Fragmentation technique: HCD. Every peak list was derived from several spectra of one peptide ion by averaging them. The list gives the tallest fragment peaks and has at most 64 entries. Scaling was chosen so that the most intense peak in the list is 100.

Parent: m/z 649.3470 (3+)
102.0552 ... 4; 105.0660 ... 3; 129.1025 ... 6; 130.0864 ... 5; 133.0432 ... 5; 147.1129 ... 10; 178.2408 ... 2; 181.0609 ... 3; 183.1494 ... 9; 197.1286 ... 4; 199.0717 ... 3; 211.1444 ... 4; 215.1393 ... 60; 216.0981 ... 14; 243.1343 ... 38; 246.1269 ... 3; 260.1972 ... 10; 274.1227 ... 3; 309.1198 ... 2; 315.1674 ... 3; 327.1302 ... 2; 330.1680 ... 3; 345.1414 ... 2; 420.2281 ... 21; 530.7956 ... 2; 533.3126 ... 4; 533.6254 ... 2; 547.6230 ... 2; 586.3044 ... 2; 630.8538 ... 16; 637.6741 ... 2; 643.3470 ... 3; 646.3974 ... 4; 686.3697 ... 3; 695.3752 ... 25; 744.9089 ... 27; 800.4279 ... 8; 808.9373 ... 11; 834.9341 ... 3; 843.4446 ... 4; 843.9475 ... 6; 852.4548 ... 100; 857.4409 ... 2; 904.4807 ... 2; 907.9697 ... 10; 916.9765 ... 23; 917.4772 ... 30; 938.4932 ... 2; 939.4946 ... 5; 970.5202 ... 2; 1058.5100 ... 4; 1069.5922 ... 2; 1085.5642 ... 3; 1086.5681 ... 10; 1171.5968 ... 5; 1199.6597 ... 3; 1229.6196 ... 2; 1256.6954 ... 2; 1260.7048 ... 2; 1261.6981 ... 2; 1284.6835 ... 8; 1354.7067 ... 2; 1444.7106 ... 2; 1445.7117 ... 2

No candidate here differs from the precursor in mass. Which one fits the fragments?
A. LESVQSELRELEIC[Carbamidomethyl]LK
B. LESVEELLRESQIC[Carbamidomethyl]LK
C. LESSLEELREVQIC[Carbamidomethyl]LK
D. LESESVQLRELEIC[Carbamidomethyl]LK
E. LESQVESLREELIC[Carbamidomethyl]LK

(E)
Matched b and y ions stand at 16 for A, 13 for B, 11 for C, 15 for D and 18 for E.

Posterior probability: 99%
Identified fragments: E immonium 102.0552; y1-H2O 129.1025; y1-NH3 130.0864; C(cam) immonium 133.0432; y1 147.1129; a2 215.1393; internal-SQ 216.0981; b2 243.1343; internal-IC[Carbamidomethyl]-CO 246.1269; y2 260.1972; internal-IC[Carbamidomethyl] 274.1227; internal-SQV 315.1674; internal-ESQ-H2O 327.1302; b3 330.1680; internal-ESQ 345.1414; y3 420.2281; y8++ 530.7956; y4 533.3126; b10++ 586.3044; y10++ 630.8538; precursor-H2O+++ 643.3470; y5 646.3974; y11-H2O++ 686.3697; y11++ 695.3752; y12++ 744.9089; y13-NH3++ 800.4279; y13++ 808.9373; y14-H2O++ 843.4446; y14-H2O++ M+1 843.9475; y14++ 852.4548; y7 904.4807; y15-H2O++ 907.9697; y15++ 916.9765; y15++ M+1 917.4772; b10 1171.5968; y10 1260.7048; y10 M+1 1261.6981